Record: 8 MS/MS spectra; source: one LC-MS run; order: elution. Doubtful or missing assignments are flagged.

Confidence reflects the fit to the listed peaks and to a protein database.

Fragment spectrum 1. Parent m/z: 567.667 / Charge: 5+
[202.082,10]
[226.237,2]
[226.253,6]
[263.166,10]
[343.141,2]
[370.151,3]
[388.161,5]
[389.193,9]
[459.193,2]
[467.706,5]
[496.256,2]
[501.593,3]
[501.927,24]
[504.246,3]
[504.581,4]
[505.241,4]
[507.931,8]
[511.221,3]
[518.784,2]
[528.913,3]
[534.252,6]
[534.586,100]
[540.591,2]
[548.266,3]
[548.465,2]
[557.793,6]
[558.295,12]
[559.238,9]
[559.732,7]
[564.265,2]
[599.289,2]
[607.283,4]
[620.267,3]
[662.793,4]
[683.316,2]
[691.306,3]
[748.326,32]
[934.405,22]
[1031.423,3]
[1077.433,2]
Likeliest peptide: no confident match

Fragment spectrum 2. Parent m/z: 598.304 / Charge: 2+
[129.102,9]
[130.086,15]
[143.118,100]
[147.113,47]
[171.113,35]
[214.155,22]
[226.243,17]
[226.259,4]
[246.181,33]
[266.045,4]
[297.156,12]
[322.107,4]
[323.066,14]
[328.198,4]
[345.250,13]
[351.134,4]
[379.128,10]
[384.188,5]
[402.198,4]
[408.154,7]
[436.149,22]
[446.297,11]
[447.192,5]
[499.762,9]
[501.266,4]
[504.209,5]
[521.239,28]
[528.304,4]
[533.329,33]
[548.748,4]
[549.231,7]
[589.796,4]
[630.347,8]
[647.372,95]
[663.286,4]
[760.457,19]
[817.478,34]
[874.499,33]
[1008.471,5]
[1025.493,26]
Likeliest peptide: GLC[Trioxidation]GGINSTVVK
Assignment confidence: 0.90
Bonds covered: 10 of 11 | Order not shown by the fragments: G1-L2
Annotated peaks:
[129.102,9] [y(1)-H2O]
[130.086,15] [y(1)-NH3]
[143.118,100] [a(2)]
[147.113,47] [y(1)]
[171.113,35] [b(2)]
[214.155,22] [unknown]
[226.243,17] [unknown]
[226.259,4] [unknown]
[246.181,33] [y(2)]
[266.045,4] [int(C[Trioxidation]GG)]
[297.156,12] [unknown]
[322.107,4] [b(3)]
[323.066,14] [unknown]
[328.198,4] [unknown]
[345.250,13] [y(3)]
[351.134,4] [a(4)]
[379.128,10] [b(4)]
[384.188,5] [unknown]
[402.198,4] [int(NSTV)]
[408.154,7] [a(5)]
[436.149,22] [b(5)]
[446.297,11] [y(4)]
[447.192,5] [unknown]
[499.762,9] [unknown]
[501.266,4] [unknown]
[504.209,5] [unknown]
[521.239,28] [a(6)]
[528.304,4] [unknown]
[533.329,33] [y(5)]
[548.748,4] [unknown]
[549.231,7] [b(6)]
[589.796,4] [unknown]
[630.347,8] [y(6)-NH3]
[647.372,95] [y(6)]
[663.286,4] [unknown]
[760.457,19] [y(7)]
[817.478,34] [y(8)]
[874.499,33] [y(9)]
[1008.471,5] [y(10)-NH3]
[1025.493,26] [y(10)]

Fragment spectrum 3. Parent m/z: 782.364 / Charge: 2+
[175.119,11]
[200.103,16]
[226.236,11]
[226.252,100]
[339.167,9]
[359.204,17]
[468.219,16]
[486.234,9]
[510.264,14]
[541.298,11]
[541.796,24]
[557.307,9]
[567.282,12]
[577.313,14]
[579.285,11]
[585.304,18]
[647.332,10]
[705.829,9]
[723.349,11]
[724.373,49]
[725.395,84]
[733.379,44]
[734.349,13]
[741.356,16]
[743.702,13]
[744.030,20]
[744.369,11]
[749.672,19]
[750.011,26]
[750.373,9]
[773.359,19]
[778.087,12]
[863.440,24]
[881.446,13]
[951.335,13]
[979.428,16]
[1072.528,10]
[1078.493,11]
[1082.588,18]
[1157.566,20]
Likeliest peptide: PGPSFVSS[Phospho]PPATPSR
Assignment confidence: 0.70
Other contenders: PGPSFVS[Phospho]SPPATPSR [0.20]
Same sequence; the site is what is uncertain.
Annotated peaks, assuming the first:
[175.119,11] [y(1)]
[200.103,16] [unknown]
[226.236,11] [unknown]
[226.252,100] [unknown]
[339.167,9] [b(4)]
[359.204,17] [y(3)]
[468.219,16] [b(5)-H2O]
[486.234,9] [b(5)]
[510.264,14] [unknown]
[541.298,11] [unknown]
[541.796,24] [unknown]
[557.307,9] [a(6)]
[567.282,12] [unknown]
[577.313,14] [unknown]
[579.285,11] [unknown]
[585.304,18] [b(6)]
[647.332,10] [unknown]
[705.829,9] [unknown]
[723.349,11] [unknown]
[724.373,49] [unknown]
[725.395,84] [y(7)]
[733.379,44] [precursor-H3PO4++]
[734.349,13] [unknown]
[741.356,16] [b(8)-H3PO4]
[743.702,13] [unknown]
[744.030,20] [unknown]
[744.369,11] [unknown]
[749.672,19] [unknown]
[750.011,26] [unknown]
[750.373,9] [unknown]
[773.359,19] [precursor-H2O++]
[778.087,12] [unknown]
[863.440,24] [unknown]
[881.446,13] [y(9)-H3PO4]
[951.335,13] [unknown]
[979.428,16] [y(9)]
[1072.528,10] [unknown]
[1078.493,11] [y(10)]
[1082.588,18] [unknown]
[1157.566,20] [unknown]

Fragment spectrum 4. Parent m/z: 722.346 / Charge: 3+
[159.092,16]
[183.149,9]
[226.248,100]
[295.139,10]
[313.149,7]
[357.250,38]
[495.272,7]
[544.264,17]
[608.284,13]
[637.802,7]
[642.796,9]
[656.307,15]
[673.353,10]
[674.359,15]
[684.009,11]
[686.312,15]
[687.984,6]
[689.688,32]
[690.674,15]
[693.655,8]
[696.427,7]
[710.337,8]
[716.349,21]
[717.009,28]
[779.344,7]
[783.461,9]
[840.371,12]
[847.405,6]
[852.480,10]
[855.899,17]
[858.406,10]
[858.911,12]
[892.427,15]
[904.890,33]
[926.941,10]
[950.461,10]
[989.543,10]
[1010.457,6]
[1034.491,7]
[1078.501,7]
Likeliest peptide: PTNHSAGNIWHS[Phospho]SPLEPIK
Assignment confidence: 0.95
Bonds covered: 13 of 18 | Order not shown by the fragments: S5-A6, G7-N8, P14-L15, P17-K19
Annotated peaks:
[159.092,16] [imm. W]
[183.149,9] [unknown]
[226.248,100] [unknown]
[295.139,10] [b(3)-H2O]
[313.149,7] [b(3)]
[357.250,38] [y(3)]
[495.272,7] [y(9)-H3PO4++]
[544.264,17] [y(9)++]
[608.284,13] [b(6)]
[637.802,7] [unknown]
[642.796,9] [b(12)-H3PO4++]
[656.307,15] [y(17)+++]
[673.353,10] [unknown]
[674.359,15] [unknown]
[684.009,11] [unknown]
[686.312,15] [b(13)-H3PO4++]
[687.984,6] [unknown]
[689.688,32] [precursor-H3PO4+++]
[690.674,15] [unknown]
[693.655,8] [unknown]
[696.427,7] [y(6)]
[710.337,8] [unknown]
[716.349,21] [precursor-H2O+++]
[717.009,28] [unknown]
[779.344,7] [b(8)]
[783.461,9] [y(7)]
[840.371,12] [b(15)++]
[847.405,6] [unknown]
[852.480,10] [y(8)-H3PO4]
[855.899,17] [b(16)-H3PO4++]
[858.406,10] [y(15)++]
[858.911,12] [y(15)++ iso1]
[892.427,15] [b(9)]
[904.890,33] [b(16)++]
[926.941,10] [y(16)++]
[950.461,10] [y(8)]
[989.543,10] [y(9)-H3PO4]
[1010.457,6] [unknown]
[1034.491,7] [y(18)++]
[1078.501,7] [b(10)]

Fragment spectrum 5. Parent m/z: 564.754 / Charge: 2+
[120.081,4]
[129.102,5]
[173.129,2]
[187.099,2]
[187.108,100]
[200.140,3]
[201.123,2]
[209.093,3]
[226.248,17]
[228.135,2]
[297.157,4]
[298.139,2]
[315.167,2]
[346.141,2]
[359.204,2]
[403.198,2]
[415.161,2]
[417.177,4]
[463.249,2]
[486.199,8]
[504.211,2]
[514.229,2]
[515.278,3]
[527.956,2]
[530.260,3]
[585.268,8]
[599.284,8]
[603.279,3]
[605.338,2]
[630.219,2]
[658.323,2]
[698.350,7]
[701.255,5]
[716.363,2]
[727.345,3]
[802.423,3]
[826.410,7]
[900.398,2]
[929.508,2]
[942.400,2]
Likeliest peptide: VS[Phospho]SFEALQPA
Assignment confidence: 0.75
Other contenders: VSS[Phospho]FEALQPA [0.25]
Same sequence; the site is what is uncertain.
Annotated peaks, assuming the first:
[120.081,4] [imm. F]
[129.102,5] [unknown]
[173.129,2] [unknown]
[187.099,2] [unknown]
[187.108,100] [y(2)]
[200.140,3] [unknown]
[201.123,2] [unknown]
[209.093,3] [unknown]
[226.248,17] [unknown]
[228.135,2] [unknown]
[297.157,4] [y(3)-H2O]
[298.139,2] [y(3)-NH3]
[315.167,2] [y(3)]
[346.141,2] [unknown]
[359.204,2] [unknown]
[403.198,2] [b(4)-H3PO4]
[415.161,2] [unknown]
[417.177,4] [unknown]
[463.249,2] [unknown]
[486.199,8] [unknown]
[504.211,2] [unknown]
[514.229,2] [unknown]
[515.278,3] [unknown]
[527.956,2] [unknown]
[530.260,3] [unknown]
[585.268,8] [unknown]
[599.284,8] [unknown]
[603.279,3] [b(6)-H3PO4]
[605.338,2] [unknown]
[630.219,2] [b(5)]
[658.323,2] [unknown]
[698.350,7] [unknown]
[701.255,5] [b(6)]
[716.363,2] [b(7)-H3PO4]
[727.345,3] [unknown]
[802.423,3] [unknown]
[826.410,7] [unknown]
[900.398,2] [unknown]
[929.508,2] [unknown]
[942.400,2] [b(8)]

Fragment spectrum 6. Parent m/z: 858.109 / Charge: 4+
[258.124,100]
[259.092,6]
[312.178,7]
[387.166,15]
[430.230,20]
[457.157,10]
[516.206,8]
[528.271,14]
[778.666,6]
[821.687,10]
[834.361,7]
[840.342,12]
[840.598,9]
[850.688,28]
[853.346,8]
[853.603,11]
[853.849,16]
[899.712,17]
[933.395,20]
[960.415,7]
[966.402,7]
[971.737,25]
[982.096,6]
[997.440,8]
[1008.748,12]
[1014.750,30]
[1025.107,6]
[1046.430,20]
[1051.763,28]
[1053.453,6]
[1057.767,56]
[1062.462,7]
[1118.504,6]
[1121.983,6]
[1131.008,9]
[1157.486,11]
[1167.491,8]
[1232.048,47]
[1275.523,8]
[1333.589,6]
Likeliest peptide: AWEEDTFSELEGDDHTAGSES[Phospho]PKAEAEPDAK as its M+1 isotope
Assignment confidence: 0.65
Other contenders: AWEEDTFSELEGDDHTAGS[Phospho]ESPKAEAEPDAK as its M+1 isotope [0.15]; AWEEDTFSELEGDDHT[Phospho]AGSESPKAEAEPDAK as its M+1 isotope [0.05]
Same sequence; the site is what is uncertain.
Annotated peaks, assuming the first:
[258.124,100] [b(2)]
[259.092,6] [int(EE)]
[312.178,7] [unknown]
[387.166,15] [b(3)]
[430.230,20] [y(4)]
[457.157,10] [unknown]
[516.206,8] [b(4)]
[528.271,14] [y(10)++]
[778.666,6] [y(22)+++]
[821.687,10] [unknown]
[834.361,7] [y(16)++]
[840.342,12] [unknown]
[840.598,9] [unknown]
[850.688,28] [y(24)+++]
[853.346,8] [precursor-H2O++++]
[853.603,11] [precursor-NH3++++]
[853.849,16] [precursor-NH3++++ iso1]
[899.712,17] [y(25)+++]
[933.395,20] [y(26)+++]
[960.415,7] [unknown]
[966.402,7] [unknown]
[971.737,25] [y(27)+++]
[982.096,6] [unknown]
[997.440,8] [y(20)-H3PO4++]
[1008.748,12] [unknown]
[1014.750,30] [y(28)+++]
[1025.107,6] [unknown]
[1046.430,20] [y(20)++]
[1051.763,28] [unknown]
[1053.453,6] [unknown]
[1057.767,56] [y(29)+++]
[1062.462,7] [unknown]
[1118.504,6] [y(22)-H3PO4++]
[1121.983,6] [unknown]
[1131.008,9] [unknown]
[1157.486,11] [unknown]
[1167.491,8] [y(22)++]
[1232.048,47] [unknown]
[1275.523,8] [y(24)++]
[1333.589,6] [unknown]

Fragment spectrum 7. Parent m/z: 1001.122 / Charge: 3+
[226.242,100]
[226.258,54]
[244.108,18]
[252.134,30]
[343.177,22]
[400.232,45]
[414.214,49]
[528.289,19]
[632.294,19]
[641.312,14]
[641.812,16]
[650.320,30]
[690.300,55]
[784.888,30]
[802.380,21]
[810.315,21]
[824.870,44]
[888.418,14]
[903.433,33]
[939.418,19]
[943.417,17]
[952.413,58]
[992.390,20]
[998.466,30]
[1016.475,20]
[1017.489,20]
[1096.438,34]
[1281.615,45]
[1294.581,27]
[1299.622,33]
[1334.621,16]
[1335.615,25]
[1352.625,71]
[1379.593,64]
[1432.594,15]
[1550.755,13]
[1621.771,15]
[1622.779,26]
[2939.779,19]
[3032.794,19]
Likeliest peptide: WGVAPPAENGSASGAPTAPSVGASAS[Phospho]DQPQR as its M+1 isotope
Assignment confidence: 0.85
Bonds covered: 9 of 30 | Order not shown by the fragments: W1-G2, P5-A15, P16-A18, P19-V21, G22-A25, S26-D27, P29-R31
Annotated peaks:
[226.242,100] [unknown]
[226.258,54] [unknown]
[244.108,18] [b(2)]
[252.134,30] [unknown]
[343.177,22] [b(3)]
[400.232,45] [y(3)]
[414.214,49] [b(4)]
[528.289,19] [y(4)]
[632.294,19] [unknown]
[641.312,14] [y(13)-H3PO4++]
[641.812,16] [y(13)-H3PO4++ iso1]
[650.320,30] [unknown]
[690.300,55] [y(13)++]
[784.888,30] [unknown]
[802.380,21] [unknown]
[810.315,21] [y(6)]
[824.870,44] [y(16)++]
[888.418,14] [unknown]
[903.433,33] [unknown]
[939.418,19] [unknown]
[943.417,17] [unknown]
[952.413,58] [unknown]
[992.390,20] [unknown]
[998.466,30] [y(10)-H3PO4]
[1016.475,20] [unknown]
[1017.489,20] [unknown]
[1096.438,34] [y(10)]
[1281.615,45] [y(13)-H3PO4]
[1294.581,27] [unknown]
[1299.622,33] [unknown]
[1334.621,16] [b(15)-H2O]
[1335.615,25] [b(15)-H2O iso1]
[1352.625,71] [b(15)]
[1379.593,64] [y(13)]
[1432.594,15] [unknown]
[1550.755,13] [y(16)-H3PO4]
[1621.771,15] [b(18)]
[1622.779,26] [b(18) iso1]
[2939.779,19] [unknown]
[3032.794,19] [unknown]

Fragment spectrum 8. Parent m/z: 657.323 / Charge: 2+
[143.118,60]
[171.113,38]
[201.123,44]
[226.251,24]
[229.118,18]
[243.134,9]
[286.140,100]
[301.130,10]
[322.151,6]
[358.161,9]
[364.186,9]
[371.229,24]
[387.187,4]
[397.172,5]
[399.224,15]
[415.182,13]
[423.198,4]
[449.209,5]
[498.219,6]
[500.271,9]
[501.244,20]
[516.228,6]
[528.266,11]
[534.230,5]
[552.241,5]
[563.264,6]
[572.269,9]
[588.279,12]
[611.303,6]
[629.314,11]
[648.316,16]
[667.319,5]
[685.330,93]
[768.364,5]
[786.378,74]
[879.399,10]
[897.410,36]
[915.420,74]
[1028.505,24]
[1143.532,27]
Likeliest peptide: GLDIETPSHYT[Dehydrated]V
Assignment confidence: 0.85
Bonds covered: 9 of 11 | Order not shown by the fragments: G1-L2, T11-V12
Annotated peaks:
[143.118,60] [a(2)]
[171.113,38] [b(2)]
[201.123,44] [y(2)]
[226.251,24] [unknown]
[229.118,18] [int(LD)]
[243.134,9] [int(IE)]
[286.140,100] [b(3)]
[301.130,10] [int(HY)]
[322.151,6] [int(PSH)]
[358.161,9] [int(DIE)]
[364.186,9] [y(3)]
[371.229,24] [a(4)]
[387.187,4] [unknown]
[397.172,5] [unknown]
[399.224,15] [b(4)]
[415.182,13] [int(ETPS)]
[423.198,4] [int(TPSH)]
[449.209,5] [y(8)-H2O++]
[498.219,6] [unknown]
[500.271,9] [a(5)]
[501.244,20] [y(4)]
[516.228,6] [unknown]
[528.266,11] [b(5)]
[534.230,5] [unknown]
[552.241,5] [unknown]
[563.264,6] [y(10)-H2O++]
[572.269,9] [y(10)++]
[588.279,12] [y(5)]
[611.303,6] [b(6)-H2O]
[629.314,11] [b(6)]
[648.316,16] [precursor-H2O++]
[667.319,5] [y(6)-H2O]
[685.330,93] [y(6)]
[768.364,5] [y(7)-H2O]
[786.378,74] [y(7)]
[879.399,10] [unknown]
[897.410,36] [y(8)-H2O]
[915.420,74] [y(8)]
[1028.505,24] [y(9)]
[1143.532,27] [y(10)]

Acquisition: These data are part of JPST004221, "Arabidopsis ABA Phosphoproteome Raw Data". The sample was sourced from Arabidopsis thaliana. Conditions of this sample: strain: Col-0; genotype: wild type; material: root; treatment: abscisic acid (ABA); dose: 50 µM; time: 0 min; extract: phosphopeptide enrichment (HAMMOC). The protease here was trypsin. These are HCD spectra acquired on Q Exactive.